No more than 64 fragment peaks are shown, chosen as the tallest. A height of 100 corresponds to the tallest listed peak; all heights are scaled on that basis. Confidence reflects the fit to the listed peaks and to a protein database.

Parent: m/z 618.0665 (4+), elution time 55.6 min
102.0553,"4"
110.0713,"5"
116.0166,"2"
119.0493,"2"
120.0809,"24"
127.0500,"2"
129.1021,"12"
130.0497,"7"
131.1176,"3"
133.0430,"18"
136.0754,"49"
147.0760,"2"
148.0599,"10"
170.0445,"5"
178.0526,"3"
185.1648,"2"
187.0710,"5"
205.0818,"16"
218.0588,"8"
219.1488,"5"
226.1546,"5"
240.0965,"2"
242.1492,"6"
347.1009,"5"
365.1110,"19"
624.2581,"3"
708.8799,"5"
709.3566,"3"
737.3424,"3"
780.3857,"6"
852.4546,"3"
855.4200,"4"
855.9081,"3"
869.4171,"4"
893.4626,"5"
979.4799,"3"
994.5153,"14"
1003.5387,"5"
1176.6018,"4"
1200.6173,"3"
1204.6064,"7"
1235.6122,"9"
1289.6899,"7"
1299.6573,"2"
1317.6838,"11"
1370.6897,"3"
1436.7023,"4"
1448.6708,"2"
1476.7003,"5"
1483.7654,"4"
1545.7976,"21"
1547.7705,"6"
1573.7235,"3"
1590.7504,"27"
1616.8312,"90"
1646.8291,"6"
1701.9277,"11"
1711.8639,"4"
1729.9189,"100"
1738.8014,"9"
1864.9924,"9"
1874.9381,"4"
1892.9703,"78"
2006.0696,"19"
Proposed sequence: FVKQHLC[Carbamidomethyl]GPHLVEALYLVC[Carbamidomethyl]GE - 0.99
Mods: carbamidomethylation on C7 and carbamidomethylation on C19
Chemical formula: C112H173N29O30S2
Calculated mass: 2468.2345 Da
Precursor mass error: +1.0 ppm
Intensity explained: 74%
Bonds covered: 11 of 20
Taxon: Mus musculus
Precursor neutral mass: 2468.237 Da
Annotation:
102.0553,"4" = imm E
110.0713,"5" = imm H
116.0166,"2" = none
119.0493,"2" = none
120.0809,"24" = imm F
127.0500,"2" = none
129.1021,"12" = none
130.0497,"7" = y1-H2O
131.1176,"3" = none
133.0430,"18" = imm C(cam)
136.0754,"49" = imm Y
147.0760,"2" = none
148.0599,"10" = y1
170.0445,"5" = none
178.0526,"3" = none
185.1648,"2" = none
187.0710,"5" = y2-H2O
205.0818,"16" = y2
218.0588,"8" = internal-C[Carbamidomethyl]G
219.1488,"5" = a2
226.1546,"5" = none
240.0965,"2" = none
242.1492,"6" = none
347.1009,"5" = y3-H2O
365.1110,"19" = y3
624.2581,"3" = none
708.8799,"5" = b12^2
709.3566,"3" = none
737.3424,"3" = none
780.3857,"6" = none
852.4546,"3" = none
855.4200,"4" = none
855.9081,"3" = none
869.4171,"4" = none
893.4626,"5" = none
979.4799,"3" = none
994.5153,"14" = none
1003.5387,"5" = b17^2
1176.6018,"4" = a10
1200.6173,"3" = none
1204.6064,"7" = b10
1235.6122,"9" = none
1289.6899,"7" = a11
1299.6573,"2" = none
1317.6838,"11" = b11
1370.6897,"3" = none
1436.7023,"4" = none
1448.6708,"2" = none
1476.7003,"5" = none
1483.7654,"4" = none
1545.7976,"21" = b13
1547.7705,"6" = none
1573.7235,"3" = none
1590.7504,"27" = none
1616.8312,"90" = b14
1646.8291,"6" = none
1701.9277,"11" = a15
1711.8639,"4" = none
1729.9189,"100" = b15
1738.8014,"9" = none
1864.9924,"9" = a16
1874.9381,"4" = none
1892.9703,"78" = b16
2006.0696,"19" = b17

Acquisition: Species listed for the study: Homo sapiens and Mus musculus. Islet or cell lysis in guanidine HCl, organic solvent precipitation, Oasis PRiME HLB µElution SPE, reduction and alkylation of lysates; nano LC-ESI positive on Q Exactive Plus, top-10 DDA plus targeted product ion scans; PEAKS search. Peptides analyzed as is, no protease digest.